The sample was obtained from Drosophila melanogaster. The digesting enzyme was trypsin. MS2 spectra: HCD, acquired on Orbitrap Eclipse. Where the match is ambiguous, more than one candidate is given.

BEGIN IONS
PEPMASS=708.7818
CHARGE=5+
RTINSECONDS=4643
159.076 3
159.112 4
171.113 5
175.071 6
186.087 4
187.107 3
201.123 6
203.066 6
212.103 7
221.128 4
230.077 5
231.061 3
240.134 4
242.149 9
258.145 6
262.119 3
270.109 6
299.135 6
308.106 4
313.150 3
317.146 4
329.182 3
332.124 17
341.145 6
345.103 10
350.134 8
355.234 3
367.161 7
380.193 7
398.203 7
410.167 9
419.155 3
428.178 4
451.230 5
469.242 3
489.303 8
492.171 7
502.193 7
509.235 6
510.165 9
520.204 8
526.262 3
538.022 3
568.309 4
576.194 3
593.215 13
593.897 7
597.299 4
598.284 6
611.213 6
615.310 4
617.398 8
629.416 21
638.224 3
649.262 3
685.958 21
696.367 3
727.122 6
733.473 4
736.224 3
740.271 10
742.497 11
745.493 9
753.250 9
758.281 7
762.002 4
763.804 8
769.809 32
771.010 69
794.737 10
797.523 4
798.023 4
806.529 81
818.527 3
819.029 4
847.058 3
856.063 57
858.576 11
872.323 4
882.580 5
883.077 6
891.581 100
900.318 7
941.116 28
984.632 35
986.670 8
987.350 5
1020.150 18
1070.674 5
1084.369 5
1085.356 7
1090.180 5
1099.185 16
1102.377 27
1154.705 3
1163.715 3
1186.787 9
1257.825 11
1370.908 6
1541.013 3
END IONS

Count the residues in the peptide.
33 residues long.

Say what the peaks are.
159.076 GT internal, 159.112 SV-CO internal, 171.113 VA internal, 175.071 a2, 186.087 QG internal, 187.107 SV internal, 201.123 SL internal, 203.066 b2, 230.077 ND internal, 231.061 DD internal, 240.134 ASV-H2O internal, 242.149 IQ internal, 258.145 ASV internal, 262.119 FN internal, 308.106 FC[+57.0215] internal, 317.146 GTAS internal, 329.182 ASVA internal, 332.124 b3-H2O, 345.103 NDD internal, 350.134 b3, 355.234 AGLL internal, 489.303 y4, 492.171 FNDD internal, 510.165 b4, 538.022 y15+++, 593.897 y10++, 611.213 b5, 617.398 y5, 629.416 y11++, 685.958 y12++, 740.271 b6-H2O, 742.497 y13++, 745.493 y6, 758.281 b6, 762.002 y14-H2O++, 771.010 y14++, 797.523 y15-H2O++, 798.023 y15-NH3++, 806.529 y15++, 847.058 y16-H2O++, 856.063 y16++, 858.576 y7, 872.323 b7, 882.580 y17-H2O++, 883.077 y17-NH3++, 891.581 y17++, 941.116 y18++, 984.632 y19++, 986.670 y8, 987.350 b8, 1020.150 y20++, 1070.674 y21++, 1084.369 b9-H2O, 1085.356 b9-NH3, 1090.180 y22-H2O++, 1099.185 y22++, 1102.377 b9, 1154.705 y23-NH3++, 1186.787 y10, 1257.825 y11, 1370.908 y12, 1541.013 y14

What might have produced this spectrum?
DSFC[+57.0215]TFNDDIQGTASVAVAGLLASLKIKKTQLK - confident, 99%